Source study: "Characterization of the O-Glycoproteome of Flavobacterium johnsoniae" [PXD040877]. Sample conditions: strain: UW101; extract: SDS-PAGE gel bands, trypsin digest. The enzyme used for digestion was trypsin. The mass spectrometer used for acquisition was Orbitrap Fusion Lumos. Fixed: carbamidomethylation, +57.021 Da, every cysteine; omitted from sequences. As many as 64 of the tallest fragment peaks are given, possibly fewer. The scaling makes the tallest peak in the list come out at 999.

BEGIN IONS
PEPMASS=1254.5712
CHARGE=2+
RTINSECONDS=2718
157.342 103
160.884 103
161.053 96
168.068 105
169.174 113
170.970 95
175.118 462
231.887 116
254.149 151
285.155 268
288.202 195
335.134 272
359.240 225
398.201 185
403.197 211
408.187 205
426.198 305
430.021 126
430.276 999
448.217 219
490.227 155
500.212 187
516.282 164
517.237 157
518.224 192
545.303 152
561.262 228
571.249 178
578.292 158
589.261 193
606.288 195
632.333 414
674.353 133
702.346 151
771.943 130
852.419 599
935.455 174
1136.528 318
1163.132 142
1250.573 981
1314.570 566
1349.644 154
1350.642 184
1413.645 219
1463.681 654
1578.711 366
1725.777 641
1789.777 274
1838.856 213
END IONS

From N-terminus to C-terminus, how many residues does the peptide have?
23 residues.

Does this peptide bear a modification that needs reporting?
Yes. Modification entry: oxidation on M15.

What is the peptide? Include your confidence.
ASLGNYIFDNVNSNM(ox)GYSDAALR
Assignment confidence: confident, 99%

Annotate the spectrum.
y1+ = 175.118 | b3-H2O+ = 254.149 | internal LGN = 285.155 | y2+ = 288.202 | internal GNY = 335.134 | y3+ = 359.240 | b5-NH3+ = 426.198 | y4+ = 430.276 | internal LGNY = 448.217 | internal IFDN = 490.227 | y5+ = 545.303 | a6+ = 578.292 | b6-NH3+ = 589.261 | b6+ = 606.288 | y6+ = 632.333 | b7-NH3+ = 702.346 | y8+ = 852.419 | y9-CH4SO+ = 935.455 | y11-CH4SO+ = 1136.528 | y12-CH4SO+ = 1250.573 | y12+ = 1314.570 | y13-CH4SO+ = 1349.644 | y13-CH4SO+ isotope = 1350.642 | y13+ = 1413.645 | y14-CH4SO+ = 1463.681 | y15-CH4SO+ = 1578.711 | y16-CH4SO+ = 1725.777 | y16+ = 1789.777 | y17-CH4SO+ = 1838.856

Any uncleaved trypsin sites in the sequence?
Zero.

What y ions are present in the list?
y1, y2, y3, y4, y5, y6, y8, y12, y13 and y16.

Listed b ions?
b6.